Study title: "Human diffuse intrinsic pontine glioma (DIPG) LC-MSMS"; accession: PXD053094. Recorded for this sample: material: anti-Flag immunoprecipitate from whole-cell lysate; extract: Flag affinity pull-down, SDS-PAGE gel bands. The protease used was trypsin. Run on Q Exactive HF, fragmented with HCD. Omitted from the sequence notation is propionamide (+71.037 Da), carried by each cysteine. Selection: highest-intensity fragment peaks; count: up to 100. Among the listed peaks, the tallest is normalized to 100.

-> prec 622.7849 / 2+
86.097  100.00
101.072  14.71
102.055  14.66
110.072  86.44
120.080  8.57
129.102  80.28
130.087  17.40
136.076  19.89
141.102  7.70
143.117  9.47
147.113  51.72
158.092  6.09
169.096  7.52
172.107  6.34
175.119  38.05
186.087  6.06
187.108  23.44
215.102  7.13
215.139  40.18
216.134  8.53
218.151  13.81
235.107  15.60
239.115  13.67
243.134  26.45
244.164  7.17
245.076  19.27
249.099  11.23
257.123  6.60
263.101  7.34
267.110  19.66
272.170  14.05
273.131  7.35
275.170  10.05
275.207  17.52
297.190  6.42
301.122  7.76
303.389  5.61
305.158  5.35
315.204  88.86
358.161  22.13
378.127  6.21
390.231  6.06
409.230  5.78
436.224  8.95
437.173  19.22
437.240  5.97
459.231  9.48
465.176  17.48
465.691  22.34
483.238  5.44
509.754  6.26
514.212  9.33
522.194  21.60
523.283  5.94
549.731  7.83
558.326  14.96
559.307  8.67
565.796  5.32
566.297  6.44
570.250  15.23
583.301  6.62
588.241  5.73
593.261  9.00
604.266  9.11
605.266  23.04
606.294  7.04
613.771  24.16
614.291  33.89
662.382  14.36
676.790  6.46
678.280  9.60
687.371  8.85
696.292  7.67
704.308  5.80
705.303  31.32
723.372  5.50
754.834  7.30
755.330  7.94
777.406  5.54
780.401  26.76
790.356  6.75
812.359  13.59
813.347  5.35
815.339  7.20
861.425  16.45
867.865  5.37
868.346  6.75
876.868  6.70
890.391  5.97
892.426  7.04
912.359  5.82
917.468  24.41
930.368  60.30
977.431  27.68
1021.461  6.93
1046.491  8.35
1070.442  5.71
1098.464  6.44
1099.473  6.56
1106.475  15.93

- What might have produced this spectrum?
  (-17.03)-QDTHGVGHDPAK
Assignment confidence: high, 99%
Not ruled out: none close

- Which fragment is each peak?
  y3: 315.20
imm(H): 110.07
y1-H2O: 129.10
b9: 930.37
y1: 147.11
y8: 780.40
y9: 917.47
parent-H2O(2+): 613.77
b9(2+): 465.69
b5: 522.19
b4: 465.18
y1-NH3: 130.09
imm(Q): 101.07
y2: 218.15
b7: 678.28
y9(2+): 459.23
b10(2+): 514.21
b11(2+): 549.73
b8: 815.34
y6-H2O: 606.29
b11 13C: 1099.47
b11: 1098.46
y3-H2O: 297.19
y10(2+): 509.75
b9-H2O: 912.36
y7: 723.37

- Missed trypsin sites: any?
  Zero missed sites.